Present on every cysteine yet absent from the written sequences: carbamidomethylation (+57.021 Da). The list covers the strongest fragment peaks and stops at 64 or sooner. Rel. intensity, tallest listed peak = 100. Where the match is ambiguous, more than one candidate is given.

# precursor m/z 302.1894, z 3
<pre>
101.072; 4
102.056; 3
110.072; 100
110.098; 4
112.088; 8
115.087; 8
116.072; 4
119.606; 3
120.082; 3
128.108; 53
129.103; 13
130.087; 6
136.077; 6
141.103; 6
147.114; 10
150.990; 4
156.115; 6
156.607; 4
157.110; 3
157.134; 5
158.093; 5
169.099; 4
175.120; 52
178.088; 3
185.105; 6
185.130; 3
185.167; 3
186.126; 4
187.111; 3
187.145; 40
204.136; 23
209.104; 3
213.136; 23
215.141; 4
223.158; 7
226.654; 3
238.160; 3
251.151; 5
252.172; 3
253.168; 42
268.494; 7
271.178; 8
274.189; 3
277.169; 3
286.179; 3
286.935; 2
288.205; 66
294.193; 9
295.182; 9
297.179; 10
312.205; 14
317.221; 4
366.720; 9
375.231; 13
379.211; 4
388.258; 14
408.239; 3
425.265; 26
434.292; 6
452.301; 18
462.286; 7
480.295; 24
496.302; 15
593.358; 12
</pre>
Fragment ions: {"y1 +R": 175.120, "y2 +I": 288.205, "y3 +H": 425.265, "y3++": 213.136, "y4 +A": 496.302, "y5 +P": 593.358, "y5++": 297.179, "y6++ +R": 375.231, "b2 +(ac)-LR": 312.205, "b2++": 156.607, "b4 +PA": 480.295, "y1-H2O": 157.110, "y1-NH3": 158.093, "y2-NH3": 271.178, "y3-NH3": 408.239, "y6-NH3++": 366.720, "b2-H2O": 294.193, "b2-NH3": 295.182, "b4-H2O": 462.286, "a1": 128.108, "a4": 452.301, "internal PA-CO": 141.103, "internal PA": 169.099, "internal AH": 209.104, "internal HI-CO": 223.158, "internal HI": 251.151, "imm. H": 110.072, "imm. R-NH3": 112.088}
Best candidate: (ac)-LRPAHIR
Assignment confidence: 85%
Theoretical neutral mass: 903.5403 Da | Precursor error: +6.7 ppm | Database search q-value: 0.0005 | Protein's organism: Bombyx mori | Order taken from the database: none

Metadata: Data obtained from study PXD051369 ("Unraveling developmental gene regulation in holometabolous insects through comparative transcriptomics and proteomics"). The biological source of the sample is Bombyx mori. Sample conditions: material: whole animal; time: egg, freshly laid (white); stage: egg. Protease: trypsin. Which instrument and fragmentation? Orbitrap Exploris 480 and HCD.